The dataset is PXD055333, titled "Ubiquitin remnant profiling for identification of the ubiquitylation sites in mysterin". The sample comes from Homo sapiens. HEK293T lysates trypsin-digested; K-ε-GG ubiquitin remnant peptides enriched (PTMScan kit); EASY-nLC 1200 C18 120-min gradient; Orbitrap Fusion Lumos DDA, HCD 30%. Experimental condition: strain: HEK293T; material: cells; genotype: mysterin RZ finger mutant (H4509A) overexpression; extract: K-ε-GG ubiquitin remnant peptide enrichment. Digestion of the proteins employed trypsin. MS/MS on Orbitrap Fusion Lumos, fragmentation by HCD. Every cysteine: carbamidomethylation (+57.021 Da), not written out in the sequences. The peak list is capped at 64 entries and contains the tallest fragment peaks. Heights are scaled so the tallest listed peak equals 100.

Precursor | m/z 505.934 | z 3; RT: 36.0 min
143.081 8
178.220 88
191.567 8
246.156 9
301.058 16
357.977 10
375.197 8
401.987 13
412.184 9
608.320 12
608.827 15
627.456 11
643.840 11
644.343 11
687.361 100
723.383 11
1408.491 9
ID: AASAAREELK[GG]EAR (0.90)
Modifications: a diglycine remnant of ubiquitin on K10
Monoisotopic mass: 1514.7801 Da
Explained intensity: 50%
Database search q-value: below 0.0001
Annotated peaks: 143.08 b2; 246.16 y2; 375.20 y3; 608.32 y9^2+; 608.83 y9^2+ iso1; 643.84 y10^2+; 644.34 y10^2+ iso1; 687.36 y11^2+